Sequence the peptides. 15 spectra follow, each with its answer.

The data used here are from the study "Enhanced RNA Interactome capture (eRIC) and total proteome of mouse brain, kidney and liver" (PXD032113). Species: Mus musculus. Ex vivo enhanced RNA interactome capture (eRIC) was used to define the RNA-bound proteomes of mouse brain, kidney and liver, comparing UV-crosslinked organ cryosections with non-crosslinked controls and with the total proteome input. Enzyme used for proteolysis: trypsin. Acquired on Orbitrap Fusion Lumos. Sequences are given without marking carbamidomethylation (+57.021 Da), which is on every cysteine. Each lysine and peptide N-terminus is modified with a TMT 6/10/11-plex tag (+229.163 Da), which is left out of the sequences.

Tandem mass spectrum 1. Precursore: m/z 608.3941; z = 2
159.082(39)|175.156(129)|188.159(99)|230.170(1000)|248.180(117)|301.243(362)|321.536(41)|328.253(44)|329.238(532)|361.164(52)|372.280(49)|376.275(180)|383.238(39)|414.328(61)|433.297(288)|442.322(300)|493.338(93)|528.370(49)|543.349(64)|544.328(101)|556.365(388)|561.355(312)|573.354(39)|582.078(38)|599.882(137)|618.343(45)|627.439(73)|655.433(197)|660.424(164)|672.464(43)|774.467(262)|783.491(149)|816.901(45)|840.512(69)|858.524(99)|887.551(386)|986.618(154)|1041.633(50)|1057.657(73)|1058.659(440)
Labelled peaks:
- y1, 376.28
- y2, 433.30
- y3, 561.36
- y4, 660.42
- y5, 774.47
- y6, 887.55
- b1, 329.24
- b2, 442.32
- b3, 556.37
- b4, 655.43
- b5, 783.49
- b6, 840.51
- y3-18, 543.35
- y3-17, 544.33
- a1, 301.24
- a2, 414.33
- a3, 528.37
- a4, 627.44
- p-17^2+, 599.88
- intact tag, 230.17
What it could be:
1. VLNVQGK | 0.99

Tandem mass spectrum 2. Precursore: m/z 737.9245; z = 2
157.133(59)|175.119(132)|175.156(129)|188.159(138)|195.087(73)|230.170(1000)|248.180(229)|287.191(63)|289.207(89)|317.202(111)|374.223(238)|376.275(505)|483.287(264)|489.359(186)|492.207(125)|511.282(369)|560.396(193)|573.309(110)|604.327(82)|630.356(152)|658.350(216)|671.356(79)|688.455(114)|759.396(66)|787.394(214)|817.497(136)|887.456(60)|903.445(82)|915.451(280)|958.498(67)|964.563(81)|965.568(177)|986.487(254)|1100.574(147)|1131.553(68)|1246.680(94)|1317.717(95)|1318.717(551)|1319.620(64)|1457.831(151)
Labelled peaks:
- y1, 376.28
- y2, 489.36
- y3, 560.40
- y4, 688.46
- y5, 817.50
- y6, 964.56
- b1, 317.20
- b2, 374.22
- b3, 511.28
- b4, 658.35
- b5, 787.39
- b6, 915.45
- b7, 986.49
- a1, 289.21
- a3, 483.29
- a4, 630.36
- a5, 759.40
- a6, 887.46
- a7, 958.50
- internal-GH, 195.09
- intact tag, 230.17
What it could be:
1. SGHFEQAIK | 0.99

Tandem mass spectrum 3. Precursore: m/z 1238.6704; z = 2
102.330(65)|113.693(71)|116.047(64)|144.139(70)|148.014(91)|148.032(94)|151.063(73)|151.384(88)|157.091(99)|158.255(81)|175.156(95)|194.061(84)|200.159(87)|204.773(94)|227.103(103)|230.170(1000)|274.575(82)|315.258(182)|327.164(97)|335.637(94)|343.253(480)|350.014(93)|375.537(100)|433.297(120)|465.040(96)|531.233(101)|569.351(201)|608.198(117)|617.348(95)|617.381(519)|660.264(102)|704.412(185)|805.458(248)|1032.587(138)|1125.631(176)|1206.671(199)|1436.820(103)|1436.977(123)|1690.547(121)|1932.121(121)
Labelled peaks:
- y2, 433.30
- y4, 617.38
- y5, 704.41
- y6, 805.46
- y8, 1032.59
- b1, 343.25
- b3, 569.35
- b8, 1125.63
- a1, 315.26
- p-64^2+, 1206.67
- intact tag, 230.17
What it could be:
1. IPEISIQDM[Oxidation]TAQVTSPSGK | 0.90

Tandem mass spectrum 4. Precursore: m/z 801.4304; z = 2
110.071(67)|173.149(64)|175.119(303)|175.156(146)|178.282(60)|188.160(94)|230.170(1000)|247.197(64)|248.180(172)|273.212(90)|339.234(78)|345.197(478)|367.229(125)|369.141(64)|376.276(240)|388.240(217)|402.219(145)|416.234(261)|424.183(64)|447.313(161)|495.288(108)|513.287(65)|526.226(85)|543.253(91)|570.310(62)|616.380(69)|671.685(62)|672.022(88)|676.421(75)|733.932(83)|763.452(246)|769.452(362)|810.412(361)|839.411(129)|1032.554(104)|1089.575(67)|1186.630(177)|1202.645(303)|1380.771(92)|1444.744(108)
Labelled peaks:
- y1, 376.28
- y2, 447.31
- y4, 676.42
- y5, 763.45
- y8, 1032.55
- y9, 1089.58
- y10, 1186.63
- b1, 345.20
- b2, 416.23
- b3, 513.29
- b4, 570.31
- b7, 839.41
- a2, 388.24
- internal-PGPGD, 424.18
- intact tag, 230.17
What it could be:
1. DAPGPGDSTQAK | 0.99

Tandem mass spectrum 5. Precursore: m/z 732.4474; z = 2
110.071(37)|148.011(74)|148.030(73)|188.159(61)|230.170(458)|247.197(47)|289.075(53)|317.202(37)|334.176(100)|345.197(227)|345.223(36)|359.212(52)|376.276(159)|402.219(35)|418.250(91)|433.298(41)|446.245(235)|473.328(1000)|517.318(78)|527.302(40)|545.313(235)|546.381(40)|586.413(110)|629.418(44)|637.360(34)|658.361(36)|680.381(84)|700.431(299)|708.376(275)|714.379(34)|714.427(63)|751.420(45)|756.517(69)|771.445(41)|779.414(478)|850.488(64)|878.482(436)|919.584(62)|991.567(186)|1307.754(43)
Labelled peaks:
- y1, 376.28
- y2, 473.33
- y3, 586.41
- y5, 756.52
- y6, 919.58
- b1, 345.20
- b2, 446.25
- b3, 545.31
- b4, 708.38
- b5, 779.41
- b6, 878.48
- b7, 991.57
- b3-18, 527.30
- a1, 317.20
- a2, 418.25
- a3, 517.32
- a4, 680.38
- a5, 751.42
- a6, 850.49
- internal-VYA, 334.18
- intact tag, 230.17
What it could be:
1. DTVYAVIPK | 0.99

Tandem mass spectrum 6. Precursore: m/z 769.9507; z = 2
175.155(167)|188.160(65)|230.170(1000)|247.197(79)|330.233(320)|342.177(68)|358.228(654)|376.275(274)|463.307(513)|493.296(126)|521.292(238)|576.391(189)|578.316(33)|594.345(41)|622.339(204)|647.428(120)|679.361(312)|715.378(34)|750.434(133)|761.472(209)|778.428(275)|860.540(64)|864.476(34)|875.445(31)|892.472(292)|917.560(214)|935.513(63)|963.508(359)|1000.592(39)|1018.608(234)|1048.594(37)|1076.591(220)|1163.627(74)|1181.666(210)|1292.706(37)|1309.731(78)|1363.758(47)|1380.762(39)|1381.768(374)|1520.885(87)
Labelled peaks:
- y1, 376.28
- y2, 463.31
- y3, 576.39
- y4, 647.43
- y5, 761.47
- y6, 860.54
- y7, 917.56
- y8, 1018.61
- y9, 1181.67
- b1, 358.23
- b2, 521.29
- b3, 622.34
- b4, 679.36
- b5, 778.43
- b6, 892.47
- b7, 963.51
- b8, 1076.59
- b9, 1163.63
- y8-18, 1000.59
- b6-17, 875.45
- a1, 330.23
- a2, 493.30
- a3, 594.35
- a5, 750.43
- a6, 864.48
- a7, 935.51
- a8, 1048.59
- internal-GVNA, 342.18
- intact tag, 230.17
What it could be:
1. QYTGVNAISK | 0.99

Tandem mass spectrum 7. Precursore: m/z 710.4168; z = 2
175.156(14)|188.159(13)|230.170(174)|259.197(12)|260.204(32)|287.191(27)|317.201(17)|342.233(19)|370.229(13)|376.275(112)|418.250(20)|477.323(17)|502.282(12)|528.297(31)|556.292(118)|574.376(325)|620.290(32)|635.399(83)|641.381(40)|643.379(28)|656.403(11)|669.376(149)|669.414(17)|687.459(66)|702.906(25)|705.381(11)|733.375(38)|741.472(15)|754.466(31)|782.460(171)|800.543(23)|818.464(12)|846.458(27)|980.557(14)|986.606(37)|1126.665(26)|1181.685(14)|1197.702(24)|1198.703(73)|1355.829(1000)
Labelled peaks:
- y1, 376.28
- y2, 477.32
- y3, 574.38
- y4, 687.46
- y5, 800.54
- y7, 986.61
- b1, 287.19
- b4, 620.29
- b5, 733.38
- b6, 846.46
- b2-64, 370.23
- b4-64, 556.29
- b5-64, 669.38
- b6-64, 782.46
- b8-64, 980.56
- a1, 259.20
- a5, 705.38
- a6, 818.46
- intact tag, 230.17
What it could be:
1. GM[Oxidation]GELLPTK | 0.99

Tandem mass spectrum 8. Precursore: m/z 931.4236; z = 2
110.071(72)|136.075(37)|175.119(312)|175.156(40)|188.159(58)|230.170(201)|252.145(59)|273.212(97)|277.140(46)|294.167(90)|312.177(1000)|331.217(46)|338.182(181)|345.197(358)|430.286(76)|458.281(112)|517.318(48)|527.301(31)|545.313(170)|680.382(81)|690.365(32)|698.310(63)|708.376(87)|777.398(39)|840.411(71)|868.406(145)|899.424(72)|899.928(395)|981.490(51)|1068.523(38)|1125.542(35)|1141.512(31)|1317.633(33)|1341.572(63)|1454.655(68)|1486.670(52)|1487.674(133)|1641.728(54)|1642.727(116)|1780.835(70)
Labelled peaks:
- y1, 175.12
- y2, 312.18
- b1, 345.20
- b2, 458.28
- b3, 545.31
- b4, 708.38
- b5, 868.41
- b6, 981.49
- b7, 1068.52
- b8, 1125.54
- y2-18, 294.17
- b3-18, 527.30
- b4-18, 690.37
- b11-64, 1486.67
- a2, 430.29
- a3, 517.32
- a4, 680.38
- a5, 840.41
- p-64^2+, 899.42
- Imm-H, 110.07
- Imm-Y, 136.08
- intact tag, 230.17
What it could be:
1. DLSYCLSGM[Oxidation]YDHR | 0.99

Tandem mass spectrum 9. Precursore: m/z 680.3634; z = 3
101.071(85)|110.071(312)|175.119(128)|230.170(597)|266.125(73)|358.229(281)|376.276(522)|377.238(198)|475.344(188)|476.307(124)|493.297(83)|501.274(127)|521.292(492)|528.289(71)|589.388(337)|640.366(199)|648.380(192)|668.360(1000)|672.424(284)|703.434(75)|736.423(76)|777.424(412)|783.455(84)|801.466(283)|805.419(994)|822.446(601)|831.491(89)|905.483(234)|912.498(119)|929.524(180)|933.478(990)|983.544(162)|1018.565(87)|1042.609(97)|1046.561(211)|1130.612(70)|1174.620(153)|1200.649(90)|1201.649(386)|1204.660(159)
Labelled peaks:
- y1, 376.28
- y2, 475.34
- y3, 589.39
- y4, 736.42
- b1, 358.23
- b2, 521.29
- b3, 668.36
- b4, 805.42
- b5, 933.48
- b6, 1046.56
- b7, 1174.62
- y4-64, 672.42
- y5-64, 801.47
- y6-64, 929.52
- y7-64, 1042.61
- a2, 493.30
- a3, 640.37
- a4, 777.42
- a5, 905.48
- a6, 1018.57
- internal-HQ, 266.13
- Imm-Q, 101.07
- Imm-H, 110.07
- intact tag, 230.17
What it could be:
1. QYFHQLQEM[Oxidation]NVK | 0.99

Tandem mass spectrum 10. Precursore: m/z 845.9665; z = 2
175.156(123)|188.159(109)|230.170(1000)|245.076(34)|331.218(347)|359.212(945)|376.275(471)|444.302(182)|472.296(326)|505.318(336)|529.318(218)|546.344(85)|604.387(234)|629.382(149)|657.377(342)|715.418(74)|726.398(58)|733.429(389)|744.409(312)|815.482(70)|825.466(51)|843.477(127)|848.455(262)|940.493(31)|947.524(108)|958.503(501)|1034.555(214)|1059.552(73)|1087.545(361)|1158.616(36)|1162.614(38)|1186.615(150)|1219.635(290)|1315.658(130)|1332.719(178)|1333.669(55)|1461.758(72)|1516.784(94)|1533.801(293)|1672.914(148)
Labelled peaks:
- y1, 376.28
- y2, 505.32
- y3, 604.39
- y4, 733.43
- y5, 848.46
- y6, 947.52
- y7, 1034.56
- y8, 1162.61
- y9, 1219.64
- y10, 1332.72
- b1, 359.21
- b2, 472.30
- b3, 529.32
- b4, 657.38
- b5, 744.41
- b6, 843.48
- b7, 958.50
- b8, 1087.55
- b9, 1186.62
- b10, 1315.66
- y4-18, 715.42
- b5-18, 726.40
- b6-18, 825.47
- b7-18, 940.49
- a1, 331.22
- a2, 444.30
- a4, 629.38
- a6, 815.48
- a8, 1059.55
- a9, 1158.62
- internal-DE, 245.08
- intact tag, 230.17
What it could be:
1. EIGQSVDEVEK | 0.99

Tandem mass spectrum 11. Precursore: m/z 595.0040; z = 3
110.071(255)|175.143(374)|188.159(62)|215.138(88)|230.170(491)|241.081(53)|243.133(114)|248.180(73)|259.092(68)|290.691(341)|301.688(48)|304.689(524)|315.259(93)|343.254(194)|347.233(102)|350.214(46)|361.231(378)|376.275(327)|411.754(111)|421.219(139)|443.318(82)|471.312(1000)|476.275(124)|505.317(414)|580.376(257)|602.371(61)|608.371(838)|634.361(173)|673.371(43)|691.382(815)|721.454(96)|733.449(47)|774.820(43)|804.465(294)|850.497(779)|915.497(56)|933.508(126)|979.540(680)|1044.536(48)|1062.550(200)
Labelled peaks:
- y1, 376.28
- y2, 505.32
- y3, 634.36
- y4, 691.38
- y5, 804.47
- y6, 933.51
- y7, 1062.55
- b1, 343.25
- b2, 471.31
- b3, 608.37
- b3^2+, 304.69
- b4, 721.45
- b4^2+, 361.23
- b5, 850.50
- b6, 979.54
- y4-18, 673.37
- y6-18, 915.50
- y7-18, 1044.54
- a1, 315.26
- a2, 443.32
- a3, 580.38
- internal-LE-28, 215.14
- internal-EE-18, 241.08
- internal-LE, 243.13
- internal-EE, 259.09
- Imm-H, 110.07
- intact tag, 230.17
What it could be:
1. LQHLEELGEEK | 0.99

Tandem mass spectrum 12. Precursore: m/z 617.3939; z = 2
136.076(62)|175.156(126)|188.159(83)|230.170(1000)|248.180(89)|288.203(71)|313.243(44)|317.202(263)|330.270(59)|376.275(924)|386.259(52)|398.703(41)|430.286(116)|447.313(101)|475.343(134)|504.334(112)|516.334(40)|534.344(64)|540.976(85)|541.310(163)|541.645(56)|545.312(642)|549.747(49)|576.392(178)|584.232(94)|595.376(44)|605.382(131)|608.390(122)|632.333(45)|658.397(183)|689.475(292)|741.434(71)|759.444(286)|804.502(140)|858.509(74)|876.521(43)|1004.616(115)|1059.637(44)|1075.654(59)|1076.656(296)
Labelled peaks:
- y1, 376.28
- y2, 475.34
- y3, 576.39
- y4, 689.48
- y5, 804.50
- b1, 317.20
- b2, 430.29
- b3, 545.31
- b4, 658.40
- b5, 759.44
- b6, 858.51
- b5-18, 741.43
- p-18^2+, 608.39
- intact tag, 230.17
What it could be:
1. SIDLTVK | 0.98

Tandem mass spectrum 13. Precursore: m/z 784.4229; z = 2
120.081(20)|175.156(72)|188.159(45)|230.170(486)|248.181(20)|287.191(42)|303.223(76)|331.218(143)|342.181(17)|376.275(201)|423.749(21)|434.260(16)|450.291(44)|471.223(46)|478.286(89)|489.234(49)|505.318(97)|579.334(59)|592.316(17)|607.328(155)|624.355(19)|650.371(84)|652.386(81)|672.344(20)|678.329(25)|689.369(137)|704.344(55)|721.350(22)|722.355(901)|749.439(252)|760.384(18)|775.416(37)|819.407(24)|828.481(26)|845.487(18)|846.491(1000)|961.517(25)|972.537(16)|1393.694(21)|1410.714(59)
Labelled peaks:
- y1, 376.28
- y2, 505.32
- y3, 652.39
- y4, 749.44
- y5, 846.49
- y5^2+, 423.75
- y6, 961.52
- b1, 331.22
- b2, 478.29
- b3, 607.33
- b4, 722.36
- b5, 819.41
- y5-18, 828.48
- b4-18, 704.34
- a1, 303.22
- a2, 450.29
- a3, 579.33
- p-18^2+, 775.42
- internal-PPF, 342.18
- internal-PPFE, 471.22
- Imm-F, 120.08
- intact tag, 230.17
What it could be:
1. TFEDPPFEK | 0.99

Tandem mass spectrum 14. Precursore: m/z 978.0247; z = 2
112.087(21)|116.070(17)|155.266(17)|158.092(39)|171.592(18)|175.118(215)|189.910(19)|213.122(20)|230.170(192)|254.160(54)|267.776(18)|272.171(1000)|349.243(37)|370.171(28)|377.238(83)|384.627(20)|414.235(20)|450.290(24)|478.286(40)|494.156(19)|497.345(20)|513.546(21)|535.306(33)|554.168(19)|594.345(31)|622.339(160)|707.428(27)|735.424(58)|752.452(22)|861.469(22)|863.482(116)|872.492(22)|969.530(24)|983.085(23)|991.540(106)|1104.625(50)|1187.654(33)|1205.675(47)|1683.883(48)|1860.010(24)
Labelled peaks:
- y1, 175.12
- y2, 272.17
- b1, 377.24
- b2, 478.29
- b3, 535.31
- b4, 622.34
- b5, 735.42
- b6, 863.48
- b7, 991.54
- b8, 1104.63
- b9, 1205.68
- b13, 1683.88
- y1-17, 158.09
- y2-18, 254.16
- y3-17, 370.17
- b9-18, 1187.65
- a1, 349.24
- a2, 450.29
- a4, 594.35
- a5, 707.43
- Imm-R-17, 112.09
- intact tag, 230.17
What it could be:
1. FTGSIQQLTIYSDPR | 0.99

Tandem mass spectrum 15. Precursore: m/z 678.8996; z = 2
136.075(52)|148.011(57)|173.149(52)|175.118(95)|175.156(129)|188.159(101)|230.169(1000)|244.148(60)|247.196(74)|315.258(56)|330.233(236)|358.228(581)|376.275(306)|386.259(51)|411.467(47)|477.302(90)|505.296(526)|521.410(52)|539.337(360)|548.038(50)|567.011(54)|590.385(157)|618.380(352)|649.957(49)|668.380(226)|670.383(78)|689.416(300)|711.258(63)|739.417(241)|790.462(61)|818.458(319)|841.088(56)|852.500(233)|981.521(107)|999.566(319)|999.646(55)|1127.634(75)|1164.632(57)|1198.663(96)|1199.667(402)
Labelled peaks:
- y1, 376.28
- y2, 539.34
- y3, 668.38
- y4, 739.42
- y5, 852.50
- y6, 999.57
- b1, 358.23
- b2, 505.30
- b3, 618.38
- b4, 689.42
- b5, 818.46
- b6, 981.52
- a1, 330.23
- a2, 477.30
- a3, 590.39
- a5, 790.46
- p-17^2+, 670.38
- Imm-Y, 136.08
- intact tag, 230.17
What it could be:
1. QFLAEYK | 0.99